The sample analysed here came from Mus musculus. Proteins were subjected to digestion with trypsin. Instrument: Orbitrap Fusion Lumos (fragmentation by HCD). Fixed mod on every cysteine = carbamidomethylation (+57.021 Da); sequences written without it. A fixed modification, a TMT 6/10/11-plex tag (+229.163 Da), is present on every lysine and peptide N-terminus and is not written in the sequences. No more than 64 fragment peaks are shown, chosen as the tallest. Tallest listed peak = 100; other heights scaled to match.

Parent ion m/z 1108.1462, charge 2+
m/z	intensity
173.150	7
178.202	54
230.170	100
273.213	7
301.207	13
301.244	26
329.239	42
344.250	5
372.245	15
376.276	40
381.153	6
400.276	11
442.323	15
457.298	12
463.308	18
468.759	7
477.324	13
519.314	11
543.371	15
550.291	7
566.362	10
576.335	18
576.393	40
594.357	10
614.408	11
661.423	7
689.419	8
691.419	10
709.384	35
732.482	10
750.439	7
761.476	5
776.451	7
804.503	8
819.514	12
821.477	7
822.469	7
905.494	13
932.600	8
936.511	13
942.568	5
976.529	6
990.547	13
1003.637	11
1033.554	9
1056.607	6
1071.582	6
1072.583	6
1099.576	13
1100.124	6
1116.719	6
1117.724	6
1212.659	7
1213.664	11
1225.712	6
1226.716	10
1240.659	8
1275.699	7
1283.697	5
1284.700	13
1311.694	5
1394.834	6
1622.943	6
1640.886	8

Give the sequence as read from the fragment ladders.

Neutral mass 2214.278 Da (precursor m/z 1108.1462, 2+).

y series (read from the C-terminus; start 19.018, water plus a proton):
y1 376.276: +357.258 = K(+229.16)
y2 463.308: +87.032 = S
y3 576.393: +113.085 = L/I
y ion 732.482: +156.089 = a gap that may be R, or G + V (this step gives no order)
y ion 819.514: +87.032 = S
y ion 932.600: +113.086 = L/I
y ion 1003.637: +71.037 = A
y ion 1116.719: +113.082 = L/I
Remaining mass between the last y ion and MH+: 1098.57 = an unread stretch

b series, N-terminal residue first, counted from a proton (1.007):
b1 329.239: +328.232 = V with the terminal +229.16
b2 400.276: +71.037 = A
b3 457.298: +57.022 = G
b4 594.357: +137.059 = H
b5 709.384: +115.027 = D
b6 822.469: +113.085 = L/I
b7 936.511: +114.042 = N
b8 1099.576: +163.065 = Y
b9 1212.659: +113.083 = L/I
b10 1283.697: +71.038 = A

From these steps alone: VAGHDLNYLALS(156.089 Da)LSK. Read L as L or I.

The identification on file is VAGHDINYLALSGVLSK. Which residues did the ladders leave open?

- GV: calculated 156.090, observed 156.089
Its calculated mass is 2214.278 Da, and the precursor gives 2214.278.

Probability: 99%
Fragment assignments:
| m/z | ion |
|---|---|
| 230.170 | intact tag |
| 329.239 | b1 |
| 576.393 | y3 |
| 376.276 | y1 |
| 709.384 | b5 |
| 301.244 | a1 |
| 463.308 | y2 |
| 936.511 | b7 |
| 1099.576 | b8 |
| 457.298 | b3 |
| 819.514 | y6 |
| 400.276 | b2 |
| 1003.637 | y8 |
| 594.357 | b4 |
| 732.482 | y5 |
| 566.362 | a4 |
| 932.600 | y7 |
| 1212.659 | b9 |
| 822.469 | b6 |
| 550.291 | b8^2 |
| 381.153 | int. AGHD |
| 1072.583 | a8 13C |
| 1117.724 | y9 13C |
| 1071.582 | a8 |
| 1116.719 | y9 |
| 1283.697 | b10 |
Likely co-fragmented peptide: AAFGLSEAGFNTACLTK (2+, m/z 1108.59): b2 372.245, y2 477.324, b3 519.314, b4 576.335, b5 689.419, y4 750.439, b6 776.451, y5 821.477, b7 905.494, b8 976.529, b9 1033.554, y9 1240.659, y10 1311.694